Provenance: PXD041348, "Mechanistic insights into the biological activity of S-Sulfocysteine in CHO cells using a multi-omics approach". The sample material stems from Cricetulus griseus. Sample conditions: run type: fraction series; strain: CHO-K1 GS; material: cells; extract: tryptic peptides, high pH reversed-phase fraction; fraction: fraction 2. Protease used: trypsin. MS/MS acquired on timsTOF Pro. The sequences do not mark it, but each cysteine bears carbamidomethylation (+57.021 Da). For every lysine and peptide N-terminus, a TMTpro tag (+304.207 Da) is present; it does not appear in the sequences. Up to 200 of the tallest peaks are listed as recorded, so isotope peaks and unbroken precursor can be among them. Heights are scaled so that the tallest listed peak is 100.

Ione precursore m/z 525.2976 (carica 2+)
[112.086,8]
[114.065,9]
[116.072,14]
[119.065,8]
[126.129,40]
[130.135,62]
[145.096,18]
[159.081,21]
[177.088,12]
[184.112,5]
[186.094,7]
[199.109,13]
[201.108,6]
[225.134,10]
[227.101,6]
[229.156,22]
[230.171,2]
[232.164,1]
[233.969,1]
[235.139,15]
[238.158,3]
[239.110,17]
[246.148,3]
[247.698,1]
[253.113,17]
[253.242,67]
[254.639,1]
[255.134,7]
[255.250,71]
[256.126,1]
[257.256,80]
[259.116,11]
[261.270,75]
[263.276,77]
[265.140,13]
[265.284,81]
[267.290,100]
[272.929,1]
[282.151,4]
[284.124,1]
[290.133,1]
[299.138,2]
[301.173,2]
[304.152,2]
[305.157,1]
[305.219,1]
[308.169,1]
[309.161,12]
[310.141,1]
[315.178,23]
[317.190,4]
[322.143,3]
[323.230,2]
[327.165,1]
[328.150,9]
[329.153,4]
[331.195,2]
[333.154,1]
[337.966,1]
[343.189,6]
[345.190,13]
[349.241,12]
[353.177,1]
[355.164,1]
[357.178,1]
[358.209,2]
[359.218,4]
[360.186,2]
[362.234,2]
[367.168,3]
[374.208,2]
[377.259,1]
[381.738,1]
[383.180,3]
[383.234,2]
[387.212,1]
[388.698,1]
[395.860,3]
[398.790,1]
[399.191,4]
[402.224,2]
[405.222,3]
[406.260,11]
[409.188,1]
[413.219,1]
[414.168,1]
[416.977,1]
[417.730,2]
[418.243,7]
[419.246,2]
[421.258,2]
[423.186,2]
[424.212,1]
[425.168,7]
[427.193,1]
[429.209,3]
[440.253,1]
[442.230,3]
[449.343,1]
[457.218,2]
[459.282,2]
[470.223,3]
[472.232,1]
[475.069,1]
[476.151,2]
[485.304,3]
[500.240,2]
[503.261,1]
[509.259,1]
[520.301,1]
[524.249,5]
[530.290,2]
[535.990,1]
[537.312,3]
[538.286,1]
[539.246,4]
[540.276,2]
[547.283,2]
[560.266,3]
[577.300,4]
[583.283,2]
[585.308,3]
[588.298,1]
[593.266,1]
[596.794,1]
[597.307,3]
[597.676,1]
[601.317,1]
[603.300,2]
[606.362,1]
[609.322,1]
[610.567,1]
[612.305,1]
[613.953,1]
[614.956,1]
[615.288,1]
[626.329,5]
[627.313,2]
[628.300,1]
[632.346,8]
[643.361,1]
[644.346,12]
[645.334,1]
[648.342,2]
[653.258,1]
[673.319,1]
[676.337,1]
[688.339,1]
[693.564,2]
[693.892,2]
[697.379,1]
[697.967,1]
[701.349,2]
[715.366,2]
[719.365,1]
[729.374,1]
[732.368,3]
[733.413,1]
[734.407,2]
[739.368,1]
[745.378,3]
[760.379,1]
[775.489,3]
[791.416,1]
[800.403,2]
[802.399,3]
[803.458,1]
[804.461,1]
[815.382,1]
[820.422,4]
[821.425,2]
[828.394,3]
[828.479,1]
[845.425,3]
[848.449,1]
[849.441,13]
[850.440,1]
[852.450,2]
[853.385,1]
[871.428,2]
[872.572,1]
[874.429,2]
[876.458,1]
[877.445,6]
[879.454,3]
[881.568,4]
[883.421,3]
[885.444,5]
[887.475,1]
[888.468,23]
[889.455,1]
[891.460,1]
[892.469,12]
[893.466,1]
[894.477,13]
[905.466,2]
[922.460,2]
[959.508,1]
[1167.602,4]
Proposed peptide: TPETAAR, fairly high
Mods: only the fixed ones | Error: -3.0 ppm | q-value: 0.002 | Observed mass: 1048.581 Da | Order not fixed by the main ion series: A5-R7
Assignments: 130.14 [reporter ion] | 126.13 [reporter ion] | 265.14 [y5-H2O 2+] | 644.35 [y6] | 406.26 [b1] | 112.09 [imm. R-NH3] | 632.35 [b3] | 418.24 [y4] | 201.11 [y4-NH3 2+] | 626.33 [y6-H2O] | 317.19 [y3] | 485.30 [b2-H2O] | 547.28 [y5] | 627.31 [y6-NH3] | 419.25 [y4 13C] | 733.41 [b4]